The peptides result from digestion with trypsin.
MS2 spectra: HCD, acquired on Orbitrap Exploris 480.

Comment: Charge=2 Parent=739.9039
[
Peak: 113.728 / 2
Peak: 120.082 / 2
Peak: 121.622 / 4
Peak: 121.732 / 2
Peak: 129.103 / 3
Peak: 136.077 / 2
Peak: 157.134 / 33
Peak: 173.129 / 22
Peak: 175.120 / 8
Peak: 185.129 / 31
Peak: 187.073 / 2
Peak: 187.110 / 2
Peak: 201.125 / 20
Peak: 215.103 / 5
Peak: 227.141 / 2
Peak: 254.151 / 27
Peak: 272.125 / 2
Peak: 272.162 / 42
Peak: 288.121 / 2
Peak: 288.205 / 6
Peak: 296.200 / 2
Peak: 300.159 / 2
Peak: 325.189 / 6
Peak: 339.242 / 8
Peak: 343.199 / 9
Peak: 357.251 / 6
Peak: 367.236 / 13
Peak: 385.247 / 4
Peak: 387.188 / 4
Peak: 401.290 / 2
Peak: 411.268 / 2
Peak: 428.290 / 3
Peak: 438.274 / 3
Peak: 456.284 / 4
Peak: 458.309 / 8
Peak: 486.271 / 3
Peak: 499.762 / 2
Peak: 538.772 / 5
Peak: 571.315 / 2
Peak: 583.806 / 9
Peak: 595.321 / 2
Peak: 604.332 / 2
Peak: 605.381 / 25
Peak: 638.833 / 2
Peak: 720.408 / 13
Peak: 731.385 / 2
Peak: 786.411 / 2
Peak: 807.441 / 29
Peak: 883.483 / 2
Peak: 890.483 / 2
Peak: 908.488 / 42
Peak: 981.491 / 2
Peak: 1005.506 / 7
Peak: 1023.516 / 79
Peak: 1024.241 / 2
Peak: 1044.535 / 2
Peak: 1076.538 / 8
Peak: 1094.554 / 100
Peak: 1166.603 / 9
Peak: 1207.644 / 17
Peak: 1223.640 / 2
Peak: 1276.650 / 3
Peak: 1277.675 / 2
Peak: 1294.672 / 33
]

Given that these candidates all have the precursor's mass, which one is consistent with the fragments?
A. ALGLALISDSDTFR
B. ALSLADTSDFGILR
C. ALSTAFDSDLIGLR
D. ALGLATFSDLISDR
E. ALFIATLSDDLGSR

Answer B: ALSLADTSDFGILR. The matched b and y ions number 3 for A, 17 for B, 7 for C, 3 for D and 3 for E.

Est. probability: 99%
Annotated peaks:
| m/z | ion |
|---|---|
| 120.082 | Imm-F |
| 157.134 | a2 |
| 173.129 | int(LS-CO) |
| 175.120 | y1 |
| 185.129 | b2 |
| 187.073 | int(AD) |
| 201.125 | int(LS) |
| 254.151 | b3-H2O |
| 272.162 | b3 |
| 288.121 | int(ADT) |
| 288.205 | y2 |
| 300.159 | int(LAD) |
| 357.251 | a4 |
| 367.236 | b4-H2O |
| 385.247 | b4 |
| 387.188 | int(SLAD) |
| 401.290 | y3 |
| 428.290 | a5 |
| 438.274 | b5-H2O |
| 456.284 | b5 |
| 458.309 | y4 |
| 538.772 | y10-H2O²⁺ |
| 571.315 | b6 |
| 595.321 | y11-H2O²⁺ |
| 605.381 | y5 |
| 638.833 | y12-H2O²⁺ |
| 720.408 | y6 |
| 731.385 | p-NH3²⁺ |
| 807.441 | y7 |
| 890.483 | y8-H2O |
| 908.488 | y8 |
| 1005.506 | y9-H2O |
| 1023.516 | y9 |
| 1076.538 | y10-H2O |
| 1094.554 | y10 |
| 1207.644 | y11 |
| 1276.650 | y12-H2O |
| 1294.672 | y12 |